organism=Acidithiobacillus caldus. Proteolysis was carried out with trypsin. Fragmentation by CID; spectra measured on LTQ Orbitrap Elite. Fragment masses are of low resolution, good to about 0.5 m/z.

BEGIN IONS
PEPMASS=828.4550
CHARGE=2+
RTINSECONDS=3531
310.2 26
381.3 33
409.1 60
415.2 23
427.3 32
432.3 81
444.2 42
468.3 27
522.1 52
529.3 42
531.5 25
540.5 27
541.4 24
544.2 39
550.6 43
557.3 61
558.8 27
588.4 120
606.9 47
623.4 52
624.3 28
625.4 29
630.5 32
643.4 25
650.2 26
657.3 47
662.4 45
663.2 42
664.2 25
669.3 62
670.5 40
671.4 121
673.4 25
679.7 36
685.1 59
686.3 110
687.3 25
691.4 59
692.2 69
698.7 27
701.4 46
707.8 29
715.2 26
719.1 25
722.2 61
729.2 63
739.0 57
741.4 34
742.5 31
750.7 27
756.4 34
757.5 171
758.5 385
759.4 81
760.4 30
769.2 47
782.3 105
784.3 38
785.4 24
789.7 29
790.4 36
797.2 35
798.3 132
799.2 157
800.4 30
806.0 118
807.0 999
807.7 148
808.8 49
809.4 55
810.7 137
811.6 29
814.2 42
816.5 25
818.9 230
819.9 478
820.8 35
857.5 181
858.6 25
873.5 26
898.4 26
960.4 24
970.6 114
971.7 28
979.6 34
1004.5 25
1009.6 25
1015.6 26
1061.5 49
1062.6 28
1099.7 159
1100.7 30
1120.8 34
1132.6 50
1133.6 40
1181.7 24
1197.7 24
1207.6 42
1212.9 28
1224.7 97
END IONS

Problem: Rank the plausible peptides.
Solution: [Carbamyl]-VGDEIEIVGLRPTSK
Est. probability: 85%

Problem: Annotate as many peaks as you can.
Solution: 415.2 (y4-NH3), 432.3 (y4), 444.2 (b4), 529.3 (a5), 557.3 (b5), 588.4 (y5), 671.4 (y12²⁺), 686.3 (b6), 687.3 (b6+i), 701.4 (y6), 741.4 (y7-NH3), 757.5 (y14²⁺), 758.5 (y7), 759.4 (y7+i), 799.2 (b7), 800.4 (b7+i), 819.9 (prec-H2O²⁺), 857.5 (y8), 858.6 (y8+i), 898.4 (b8), 970.6 (y9), 971.7 (y9+i), 1099.7 (y10), 1100.7 (y10+i), 1207.6 (b11-NH3), 1224.7 (b11)